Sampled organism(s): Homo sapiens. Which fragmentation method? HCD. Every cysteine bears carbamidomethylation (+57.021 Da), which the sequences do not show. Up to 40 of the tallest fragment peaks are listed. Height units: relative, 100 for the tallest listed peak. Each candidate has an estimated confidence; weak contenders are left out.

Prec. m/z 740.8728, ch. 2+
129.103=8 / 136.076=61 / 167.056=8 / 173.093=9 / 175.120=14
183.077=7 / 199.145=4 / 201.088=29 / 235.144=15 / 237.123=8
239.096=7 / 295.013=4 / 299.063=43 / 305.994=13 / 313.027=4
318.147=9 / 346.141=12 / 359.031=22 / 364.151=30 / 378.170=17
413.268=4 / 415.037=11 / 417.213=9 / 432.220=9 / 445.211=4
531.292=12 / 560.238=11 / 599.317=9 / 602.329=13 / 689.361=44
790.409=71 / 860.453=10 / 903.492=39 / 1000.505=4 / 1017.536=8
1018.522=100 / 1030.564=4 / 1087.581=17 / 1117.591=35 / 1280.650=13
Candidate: EAYVDLTSAVQER (prob. 99%)
Share of listed intensity explained: 71%
From protein: DNA polymerase eta (POLH, Q9Y253)
Location: 116-128
Measured neutral mass: 1479.731 Da
Fragment matches:
129.103=8 ? / 136.076=61 imm Y / 167.056=8 ? / 173.093=9 a2 / 175.120=14 y1
183.077=7 b2-H2O / 199.145=4 ? / 201.088=29 b2 / 235.144=15 ? / 237.123=8 ?
239.096=7 ? / 295.013=4 ? / 299.063=43 ? / 305.994=13 ? / 313.027=4 ?
318.147=9 ? / 346.141=12 b3-H2O / 359.031=22 ? / 364.151=30 b3 / 378.170=17 YVD internal
413.268=4 ? / 415.037=11 ? / 417.213=9 ? / 432.220=9 y3 / 445.211=4 b4-H2O
531.292=12 y4 / 560.238=11 b5-H2O / 599.317=9 ? / 602.329=13 y5 / 689.361=44 y6
790.409=71 y7 / 860.453=10 ? / 903.492=39 y8 / 1000.505=4 y9-H2O / 1017.536=8 ?
1018.522=100 y9 / 1030.564=4 ? / 1087.581=17 ? / 1117.591=35 y10 / 1280.650=13 y11